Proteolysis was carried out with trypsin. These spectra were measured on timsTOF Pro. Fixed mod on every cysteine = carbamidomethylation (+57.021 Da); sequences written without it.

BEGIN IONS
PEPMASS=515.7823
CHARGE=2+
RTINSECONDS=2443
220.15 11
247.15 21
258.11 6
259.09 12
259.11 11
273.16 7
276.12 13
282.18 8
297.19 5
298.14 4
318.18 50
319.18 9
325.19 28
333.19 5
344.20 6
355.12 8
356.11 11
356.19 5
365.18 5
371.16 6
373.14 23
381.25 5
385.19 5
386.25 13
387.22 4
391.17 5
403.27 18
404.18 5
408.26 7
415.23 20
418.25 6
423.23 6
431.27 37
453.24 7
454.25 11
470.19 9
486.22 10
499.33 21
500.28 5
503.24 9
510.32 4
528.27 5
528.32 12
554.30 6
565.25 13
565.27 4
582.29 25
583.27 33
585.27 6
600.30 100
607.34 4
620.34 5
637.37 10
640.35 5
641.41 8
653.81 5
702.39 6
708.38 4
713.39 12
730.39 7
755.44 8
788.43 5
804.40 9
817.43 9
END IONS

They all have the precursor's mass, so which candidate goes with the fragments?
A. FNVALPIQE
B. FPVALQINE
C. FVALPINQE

C
b and y ions with a match: 2 for A, 4 for B and 9 for C.

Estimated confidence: high, 99%
Assignments:
m/z 276.12: y2
m/z 503.24: y4
m/z 600.30: y5
m/z 713.39: y6
m/z 247.15: b2
m/z 318.18: b3
m/z 431.27: b4
m/z 528.32: b5
m/z 755.44: b7
m/z 258.11: y2-H2O
m/z 259.09: y2-NH3
m/z 373.14: y3-NH3
m/z 486.22: y4-NH3
m/z 582.29: y5-H2O
m/z 583.27: y5-NH3
m/z 510.32: b5-H2O
m/z 403.27: a4
m/z 325.19: internal PIN
m/z 356.19: internal INQ
m/z 381.25: internal VALP
m/z 453.24: internal PINQ